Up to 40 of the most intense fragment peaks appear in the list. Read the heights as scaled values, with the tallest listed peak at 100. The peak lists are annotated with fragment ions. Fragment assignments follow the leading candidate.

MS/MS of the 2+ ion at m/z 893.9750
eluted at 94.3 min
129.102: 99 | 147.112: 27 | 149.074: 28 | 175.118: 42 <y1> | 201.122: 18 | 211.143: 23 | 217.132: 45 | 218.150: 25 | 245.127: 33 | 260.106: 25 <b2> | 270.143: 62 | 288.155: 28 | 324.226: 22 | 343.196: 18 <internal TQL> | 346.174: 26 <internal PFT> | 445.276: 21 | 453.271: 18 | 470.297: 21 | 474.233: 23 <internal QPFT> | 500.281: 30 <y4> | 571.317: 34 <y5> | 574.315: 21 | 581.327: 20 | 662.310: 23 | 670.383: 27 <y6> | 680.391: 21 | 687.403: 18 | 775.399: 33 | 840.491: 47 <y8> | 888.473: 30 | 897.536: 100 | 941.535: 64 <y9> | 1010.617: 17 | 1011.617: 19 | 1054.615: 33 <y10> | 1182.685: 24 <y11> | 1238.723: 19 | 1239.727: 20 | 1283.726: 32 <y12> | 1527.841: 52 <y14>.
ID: MQPFTQLTGLVAPLDR
Probability correct: 0.99
Precursor mass error: -5.2 ppm | Intensity explained: 37% | Backbone bonds with an ion: 10 of 15 | Protein: 3-isopropylmalate dehydratase small subunit (leuD, A0A0K2GJQ3) | Precursor neutral mass: 1785.935 Da | Order taken from the database: M1-Q2, P3-F4, G9-L10, P13-D15
Further peaks fit a co-eluting peptide: ISSMKDLLPILEQVAK (2+, m/z 893.01): y1 147.112, b2 201.122, y2 218.150, b3 288.155, y4 445.276, y5 574.315, b6 662.310, y6 687.403, b7 775.399, y8 897.536, y9 1010.617, y11 1238.723

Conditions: The sample analysed here came from Nitrospira moscoviensis. Experimental condition: run type: fraction series; strain: M-1; genome: NZ_CP011801.1; material: cells; medium: NOB mineral salts medium with nitrite; setting: membrane bioreactor, steady state; extract: soluble protein fraction, high pH reversed-phase fractionated; fraction: high pH fraction 8. The proteins were cleaved with trypsin. Mass spectrometer: Q Exactive.